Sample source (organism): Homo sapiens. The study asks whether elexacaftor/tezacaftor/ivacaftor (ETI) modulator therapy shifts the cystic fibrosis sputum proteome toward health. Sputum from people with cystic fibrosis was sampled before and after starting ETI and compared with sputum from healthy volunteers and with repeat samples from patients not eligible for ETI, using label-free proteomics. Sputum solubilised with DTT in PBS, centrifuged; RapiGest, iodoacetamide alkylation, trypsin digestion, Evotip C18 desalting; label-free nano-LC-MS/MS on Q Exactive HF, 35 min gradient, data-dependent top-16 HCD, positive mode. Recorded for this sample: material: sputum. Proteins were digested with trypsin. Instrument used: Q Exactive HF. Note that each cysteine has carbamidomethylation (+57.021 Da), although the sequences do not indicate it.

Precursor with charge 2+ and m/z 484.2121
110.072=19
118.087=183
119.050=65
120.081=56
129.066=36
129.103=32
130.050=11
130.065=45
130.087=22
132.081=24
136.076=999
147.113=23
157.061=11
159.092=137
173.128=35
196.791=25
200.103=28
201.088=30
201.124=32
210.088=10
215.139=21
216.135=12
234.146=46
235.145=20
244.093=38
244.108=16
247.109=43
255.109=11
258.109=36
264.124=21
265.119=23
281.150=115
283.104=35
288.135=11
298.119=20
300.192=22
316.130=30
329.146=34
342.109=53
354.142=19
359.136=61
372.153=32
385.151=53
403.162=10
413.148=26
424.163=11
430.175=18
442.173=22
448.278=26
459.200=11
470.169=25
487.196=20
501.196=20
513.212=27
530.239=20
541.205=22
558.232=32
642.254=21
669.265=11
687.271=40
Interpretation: WGDAGAEYV
Confidence in the match: confident, 99%
Not ruled out: none in contention
Molecular formula: C44H58N10O15 | Theoretical neutral mass: 966.4083 Da | Precursor mass error: +1.4 ppm | Cleavages seen: 7 of 8 | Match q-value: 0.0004 | From protein: Glyceraldehyde-3-phosphate dehydrogenase (GAPDH, P04406) | Location: 87-95 | Neutral mass: 966.410 Da | Termini: one end was not made by the enzyme | Residues the ladder does not order: W1-G2
Matched peaks:
- y1, 118.087
- y2, 281.150
- b2, 244.108
- b3, 359.136
- b4, 430.175
- b5, 487.196
- b6, 558.232
- b7, 687.271
- b7-H2O, 669.265
- a5, 459.200
- a6, 530.239
- int. AG, 129.066
- int. AGA, 200.103
- int. AE, 201.088
- int. GDA, 244.093
- int. GAE, 258.109
- int. AGAE, 329.146
- immonium Y, 136.076
- immonium W, 159.092